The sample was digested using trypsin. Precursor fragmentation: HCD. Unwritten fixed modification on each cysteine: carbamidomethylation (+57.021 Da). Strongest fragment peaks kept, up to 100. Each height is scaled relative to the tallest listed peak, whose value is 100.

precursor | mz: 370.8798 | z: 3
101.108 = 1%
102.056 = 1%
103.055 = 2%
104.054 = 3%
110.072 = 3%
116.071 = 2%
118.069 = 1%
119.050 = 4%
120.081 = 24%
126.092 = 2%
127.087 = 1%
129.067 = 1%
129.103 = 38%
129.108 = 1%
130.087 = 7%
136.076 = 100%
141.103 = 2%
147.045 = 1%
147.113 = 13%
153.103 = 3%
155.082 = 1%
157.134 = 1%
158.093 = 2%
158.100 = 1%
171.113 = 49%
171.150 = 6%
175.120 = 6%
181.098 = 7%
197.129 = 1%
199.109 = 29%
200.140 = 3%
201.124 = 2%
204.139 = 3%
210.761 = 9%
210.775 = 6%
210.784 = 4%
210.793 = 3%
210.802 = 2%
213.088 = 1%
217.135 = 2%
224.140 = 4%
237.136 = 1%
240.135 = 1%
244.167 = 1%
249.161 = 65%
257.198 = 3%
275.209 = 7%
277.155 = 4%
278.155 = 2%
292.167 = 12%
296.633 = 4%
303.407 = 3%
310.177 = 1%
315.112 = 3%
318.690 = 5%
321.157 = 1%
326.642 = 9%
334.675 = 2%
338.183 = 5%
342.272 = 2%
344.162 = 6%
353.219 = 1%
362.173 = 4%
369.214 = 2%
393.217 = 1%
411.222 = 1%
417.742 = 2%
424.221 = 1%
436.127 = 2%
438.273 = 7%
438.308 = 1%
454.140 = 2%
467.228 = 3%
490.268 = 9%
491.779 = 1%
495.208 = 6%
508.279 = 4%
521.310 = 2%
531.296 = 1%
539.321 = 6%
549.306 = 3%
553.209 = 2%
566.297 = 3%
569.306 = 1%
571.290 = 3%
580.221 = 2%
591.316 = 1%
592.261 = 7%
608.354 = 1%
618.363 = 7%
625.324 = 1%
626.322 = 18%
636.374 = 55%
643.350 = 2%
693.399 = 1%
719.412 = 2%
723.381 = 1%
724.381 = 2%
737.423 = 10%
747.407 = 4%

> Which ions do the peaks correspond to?
y1 +K: 147.113
y2 +K: 275.209
y3 +Y: 438.273
y4 +T: 539.321
y5 +P: 636.374
y5 2+: 318.690
y6 +T: 737.423
y6 2+: 369.214
y7 2+ +P: 417.742
b2 +YI: 277.155
y1-H2O: 129.103
y1-NH3: 130.087
y2-H2O: 257.198
y4-H2O: 521.310
y5-H2O: 618.363
y5-NH3 2+: 310.177
y6-H2O: 719.412
a2: 249.161
internal PT-CO: 171.113
internal PT-H2O: 181.098
internal PT: 199.109
internal YK: 292.167
internal PTY-H2O: 344.162
internal PTY: 362.173
internal TYK: 393.217
internal PTYK: 490.268
K immonium: 101.108
Y immonium: 136.076

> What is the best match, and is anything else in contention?
YIPTPTYKK [99%]

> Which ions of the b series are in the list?
b2.

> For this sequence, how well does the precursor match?
Computed m/z 370.8780, giving +4.9 ppm error.

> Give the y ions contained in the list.
y1, y2, y3, y4, y5, y6 and y7.